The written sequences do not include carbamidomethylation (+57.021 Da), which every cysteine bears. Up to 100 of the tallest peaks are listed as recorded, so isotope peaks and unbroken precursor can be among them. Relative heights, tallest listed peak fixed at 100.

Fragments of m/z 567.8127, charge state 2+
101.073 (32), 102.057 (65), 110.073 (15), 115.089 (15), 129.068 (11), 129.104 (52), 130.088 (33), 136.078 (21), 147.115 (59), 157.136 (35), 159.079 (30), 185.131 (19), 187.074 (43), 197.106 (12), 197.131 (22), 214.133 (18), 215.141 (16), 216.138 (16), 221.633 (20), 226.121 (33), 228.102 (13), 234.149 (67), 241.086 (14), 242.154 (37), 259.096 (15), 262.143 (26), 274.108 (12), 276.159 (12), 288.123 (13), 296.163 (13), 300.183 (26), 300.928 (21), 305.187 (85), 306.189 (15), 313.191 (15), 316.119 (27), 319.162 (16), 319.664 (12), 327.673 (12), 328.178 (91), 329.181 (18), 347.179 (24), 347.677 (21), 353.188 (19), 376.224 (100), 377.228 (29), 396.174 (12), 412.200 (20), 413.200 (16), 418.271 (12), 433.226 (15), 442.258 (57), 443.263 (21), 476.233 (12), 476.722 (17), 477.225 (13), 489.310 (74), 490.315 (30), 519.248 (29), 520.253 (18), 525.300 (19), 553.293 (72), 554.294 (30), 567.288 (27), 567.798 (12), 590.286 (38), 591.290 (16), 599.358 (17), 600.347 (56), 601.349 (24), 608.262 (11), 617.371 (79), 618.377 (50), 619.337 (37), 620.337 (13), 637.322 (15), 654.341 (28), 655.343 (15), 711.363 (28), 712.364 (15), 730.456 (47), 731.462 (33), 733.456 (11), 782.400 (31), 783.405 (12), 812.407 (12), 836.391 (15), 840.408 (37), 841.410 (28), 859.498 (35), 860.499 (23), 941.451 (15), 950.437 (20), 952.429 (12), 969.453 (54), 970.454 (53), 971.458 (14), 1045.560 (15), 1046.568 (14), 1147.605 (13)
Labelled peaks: 147.115 is y1, 305.187 is y3, 418.271 is y4, 733.456 is y7, 288.123 is b3, 129.104 is y1-H2O, 130.088 is y1-NH3, 102.057 is a1, 306.189 is y3 M+1
Possible identities:
#1 ESANTTIIGTK	0.90
Mass error: +15.9 ppm; Explained intensity: 12%; Bond coverage: 5 of 10; Precursor neutral mass: 1133.611 Da

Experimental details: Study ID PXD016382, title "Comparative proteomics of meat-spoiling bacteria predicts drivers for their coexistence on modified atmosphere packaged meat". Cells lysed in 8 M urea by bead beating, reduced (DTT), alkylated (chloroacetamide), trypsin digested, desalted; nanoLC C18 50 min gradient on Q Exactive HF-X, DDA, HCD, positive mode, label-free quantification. Conditions of this sample: material: bacterial cells; medium: meat simulation medium; time: exponential growth phase. Proteolytic enzyme: trypsin. Which instrument and fragmentation? Q Exactive HF-X and HCD.